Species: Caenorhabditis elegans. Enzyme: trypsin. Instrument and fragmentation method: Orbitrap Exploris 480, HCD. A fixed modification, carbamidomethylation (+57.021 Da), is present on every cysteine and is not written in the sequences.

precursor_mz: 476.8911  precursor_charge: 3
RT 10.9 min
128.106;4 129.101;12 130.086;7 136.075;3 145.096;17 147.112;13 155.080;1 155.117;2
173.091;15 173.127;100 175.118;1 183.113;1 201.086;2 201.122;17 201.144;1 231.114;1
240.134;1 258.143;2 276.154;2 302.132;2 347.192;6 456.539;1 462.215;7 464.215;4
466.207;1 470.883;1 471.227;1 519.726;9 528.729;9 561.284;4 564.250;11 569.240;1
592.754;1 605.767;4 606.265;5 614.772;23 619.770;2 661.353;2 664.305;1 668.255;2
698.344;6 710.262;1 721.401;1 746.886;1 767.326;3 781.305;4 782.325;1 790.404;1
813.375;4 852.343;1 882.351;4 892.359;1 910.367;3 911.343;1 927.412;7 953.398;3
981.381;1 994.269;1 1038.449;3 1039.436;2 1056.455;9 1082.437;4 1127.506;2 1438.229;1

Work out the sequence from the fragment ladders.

Precursor m/z = 476.8911, charge = 3+, neutral mass = 1427.651 Da.

y-ion series, C-terminus onward, starting at 19.018 (water plus a proton):
y1 147.112: +128.094 = K
y2 276.154: +129.042 = E
y3 347.192: +71.038 = A
y4 462.215: +115.023 = D
y5 561.284: +99.069 = V
y6 698.344: +137.060 = H
y7 813.375: +115.031 = D
y8 927.412: +114.037 = N
y9 1056.455: +129.043 = E
Gap between the last y ion and the whole peptide (MH+): 372.20 = a gap, not read here

From these steps alone: [372.20 Da]ENDHVDAEK.

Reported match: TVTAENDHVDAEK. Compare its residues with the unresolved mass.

TVTA accounts for the 372.20 gap (calc. 372.201).
The whole peptide comes to 1427.653 Da, against 1427.651 measured.

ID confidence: almost certain, 99%
Explained peaks:
| m/z | ion |
|---|---|
| 129.10 | y1-H2O |
| 130.09 | y1-NH3 |
| 145.10 | internal TA-CO |
| 147.11 | y1 |
| 155.08 | internal TA-H2O |
| 173.09 | internal TA |
| 173.13 | a2 |
| 183.11 | b2-H2O |
| 201.09 | internal AE |
| 201.12 | b2 |
| 258.14 | y2-H2O |
| 276.15 | y2 |
| 302.13 | internal TAE |
| 347.19 | y3 |
| 462.22 | y4 |
| 464.22 | y8²⁺ |
| 470.88 | precursor-H2O³⁺ |
| 519.73 | y9-H2O²⁺ |
| 528.73 | y9²⁺ |
| 561.28 | y5 |
| 564.25 | y10²⁺ |
| 605.77 | y11-H2O²⁺ |
| 606.27 | y11-NH3²⁺ |
| 614.77 | y11²⁺ |
| 664.31 | y12²⁺ |
| 698.34 | y6 |
| 813.38 | y7 |
| 927.41 | y8 |
| 1038.45 | y9-H2O |
| 1039.44 | y9-NH3 |
| 1056.46 | y9 |